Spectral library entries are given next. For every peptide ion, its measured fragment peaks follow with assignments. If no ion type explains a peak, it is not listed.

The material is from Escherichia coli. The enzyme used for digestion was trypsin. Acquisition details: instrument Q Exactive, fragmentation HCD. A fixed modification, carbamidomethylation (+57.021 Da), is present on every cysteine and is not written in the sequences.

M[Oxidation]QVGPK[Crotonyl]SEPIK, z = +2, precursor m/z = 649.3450
101.071 14 immonium Q
129.102 20 y1-H2O
130.087 14 y1-NH3
147.113 33 y1
212.103 20 b2-CH4SO
259.074 31 b2-NH3
276.102 65 b2
311.172 20 b3-CH4SO
351.204 14 internal GPK[Crotonyl]
357.250 47 y3
375.170 45 b3
433.754 9 y7^2+
462.264 10 y8^2+
468.283 9 y4-H2O
510.257 8 internal PK[Crotonyl]SE
573.326 25 y5
866.500 33 y7
923.521 100 y8
1022.588 48 y9
Est. probability: 99%